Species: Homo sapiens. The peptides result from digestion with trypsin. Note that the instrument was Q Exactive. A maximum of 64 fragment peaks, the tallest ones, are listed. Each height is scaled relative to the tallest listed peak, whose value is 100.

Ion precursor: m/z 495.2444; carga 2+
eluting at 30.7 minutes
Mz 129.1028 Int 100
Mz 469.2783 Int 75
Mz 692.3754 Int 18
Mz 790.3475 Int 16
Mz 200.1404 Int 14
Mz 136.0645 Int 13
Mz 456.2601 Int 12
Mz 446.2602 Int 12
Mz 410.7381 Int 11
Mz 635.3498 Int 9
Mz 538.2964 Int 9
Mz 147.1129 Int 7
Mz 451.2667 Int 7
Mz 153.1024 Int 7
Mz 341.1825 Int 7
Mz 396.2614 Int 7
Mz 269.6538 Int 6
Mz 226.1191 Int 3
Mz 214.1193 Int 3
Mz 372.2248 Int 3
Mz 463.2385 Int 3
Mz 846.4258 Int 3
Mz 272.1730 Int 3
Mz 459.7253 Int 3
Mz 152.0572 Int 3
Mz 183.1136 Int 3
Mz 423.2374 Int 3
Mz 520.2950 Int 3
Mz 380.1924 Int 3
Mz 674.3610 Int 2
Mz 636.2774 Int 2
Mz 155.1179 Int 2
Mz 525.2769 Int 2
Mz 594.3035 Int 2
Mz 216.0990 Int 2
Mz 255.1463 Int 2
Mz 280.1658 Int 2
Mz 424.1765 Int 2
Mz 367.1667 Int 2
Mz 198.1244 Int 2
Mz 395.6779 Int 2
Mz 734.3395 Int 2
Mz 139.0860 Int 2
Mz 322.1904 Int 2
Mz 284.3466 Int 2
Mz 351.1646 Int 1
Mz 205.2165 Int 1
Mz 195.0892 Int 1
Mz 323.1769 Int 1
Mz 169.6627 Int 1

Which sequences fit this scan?
1) AKGPS(ph)PPGAK (99%)

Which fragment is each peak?
y1 at 147.1129; y4 at 372.2248; y5 at 469.2783; y6 at 636.2774; y7^2+ at 367.1667; y8 at 790.3475; y8^2+ at 395.6779; y9^2+ at 459.7253; b2 at 200.1404; y1-H2O at 129.1028; y6-H3PO4 at 538.2964; y6-H3PO4^2+ at 269.6538; y7-H3PO4 at 635.3498; y8-H3PO4 at 692.3754; y9-H3PO4^2+ at 410.7381; b2-NH3 at 183.1136; b5-H3PO4 at 423.2374; b6-H3PO4 at 520.2950; b8-H3PO4 at 674.3610; parent-H3PO4^2+ at 446.2602; internal-PGA at 226.1191

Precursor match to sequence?
Calculation gives m/z 495.2444, hence an error of -0.1 ppm.

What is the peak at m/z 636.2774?
Peak m/z 636.2774 -> y6: the last 6 residues (SPPGAK), charge 1+.